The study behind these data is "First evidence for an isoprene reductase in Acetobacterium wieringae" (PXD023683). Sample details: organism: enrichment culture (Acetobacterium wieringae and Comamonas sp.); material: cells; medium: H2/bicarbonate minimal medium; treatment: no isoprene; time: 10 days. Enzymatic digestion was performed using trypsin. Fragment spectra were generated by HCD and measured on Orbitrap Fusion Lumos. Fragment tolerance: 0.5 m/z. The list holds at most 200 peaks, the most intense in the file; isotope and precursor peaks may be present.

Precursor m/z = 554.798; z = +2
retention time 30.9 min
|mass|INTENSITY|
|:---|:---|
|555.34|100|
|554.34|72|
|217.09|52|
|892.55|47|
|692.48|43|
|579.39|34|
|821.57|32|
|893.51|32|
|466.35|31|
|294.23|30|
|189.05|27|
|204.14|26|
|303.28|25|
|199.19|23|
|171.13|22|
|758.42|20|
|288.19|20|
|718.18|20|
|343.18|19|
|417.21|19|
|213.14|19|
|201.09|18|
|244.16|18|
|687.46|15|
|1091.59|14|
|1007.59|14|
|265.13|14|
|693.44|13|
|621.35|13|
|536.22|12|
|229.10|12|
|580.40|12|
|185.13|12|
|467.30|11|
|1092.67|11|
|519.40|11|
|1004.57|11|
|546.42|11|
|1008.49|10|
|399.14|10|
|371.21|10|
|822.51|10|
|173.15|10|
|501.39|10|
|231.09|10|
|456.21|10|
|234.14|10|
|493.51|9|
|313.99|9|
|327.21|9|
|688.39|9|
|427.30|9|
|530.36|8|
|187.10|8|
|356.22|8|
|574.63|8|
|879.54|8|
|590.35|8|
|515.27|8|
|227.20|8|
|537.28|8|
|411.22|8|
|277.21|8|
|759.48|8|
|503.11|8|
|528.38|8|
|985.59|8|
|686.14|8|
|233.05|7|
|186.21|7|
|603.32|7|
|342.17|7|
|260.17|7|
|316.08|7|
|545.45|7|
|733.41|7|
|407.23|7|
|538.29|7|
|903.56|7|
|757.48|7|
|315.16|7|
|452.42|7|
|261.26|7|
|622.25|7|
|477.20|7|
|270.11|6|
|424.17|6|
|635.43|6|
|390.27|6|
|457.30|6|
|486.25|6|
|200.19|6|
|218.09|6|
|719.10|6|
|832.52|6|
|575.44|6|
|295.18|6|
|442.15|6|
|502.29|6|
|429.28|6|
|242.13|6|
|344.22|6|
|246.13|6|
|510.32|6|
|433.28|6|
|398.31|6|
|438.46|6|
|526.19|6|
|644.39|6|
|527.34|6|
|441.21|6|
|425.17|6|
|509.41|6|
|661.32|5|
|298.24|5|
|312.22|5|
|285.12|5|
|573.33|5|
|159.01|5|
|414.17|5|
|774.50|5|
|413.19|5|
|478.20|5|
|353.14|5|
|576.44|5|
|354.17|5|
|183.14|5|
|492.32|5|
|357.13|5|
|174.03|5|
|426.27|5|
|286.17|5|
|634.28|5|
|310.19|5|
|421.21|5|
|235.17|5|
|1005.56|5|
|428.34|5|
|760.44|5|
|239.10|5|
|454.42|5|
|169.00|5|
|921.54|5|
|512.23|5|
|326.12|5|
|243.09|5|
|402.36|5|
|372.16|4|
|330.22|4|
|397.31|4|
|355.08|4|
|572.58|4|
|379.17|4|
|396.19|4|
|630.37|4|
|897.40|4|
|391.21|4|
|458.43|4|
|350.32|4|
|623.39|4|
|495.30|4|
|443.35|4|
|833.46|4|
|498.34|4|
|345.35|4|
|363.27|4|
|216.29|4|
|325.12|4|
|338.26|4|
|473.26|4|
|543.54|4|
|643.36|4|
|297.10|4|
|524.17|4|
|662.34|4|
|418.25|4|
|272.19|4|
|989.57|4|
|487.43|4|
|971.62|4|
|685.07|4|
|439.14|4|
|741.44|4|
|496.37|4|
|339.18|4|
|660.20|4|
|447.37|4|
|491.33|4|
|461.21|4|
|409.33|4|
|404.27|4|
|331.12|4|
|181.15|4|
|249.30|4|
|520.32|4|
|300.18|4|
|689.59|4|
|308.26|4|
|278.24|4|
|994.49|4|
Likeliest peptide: TDAEIIYVGK [0.99]
Mods: none | Formula: C50H81N11O17 | Calculated mass: 1107.5812 Da | Cleavages seen: 8 of 9 | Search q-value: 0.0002 | Neutral mass: 1107.581 Da | Residues the ladder does not order: G9-K10
Assigned peaks:
ion	m/z
b2	217.09
y8	892.55
y6	692.48
y5	579.39
y7	821.57
y8 iso1	893.51
y4	466.35
a2	189.05
y2	204.14
y3	303.28
b2-H2O	199.19
b3	288.19
b4	417.21
y9	1007.59
y6 iso1	693.44
y5 iso1	580.40
y4 iso1	467.30
y9 iso1	1008.49
y7 iso1	822.51
b5	530.36
a3	260.17
b3-H2O	270.11
b5-H2O	512.23
b6	643.36
b4 iso1	418.25
y9-H2O	989.57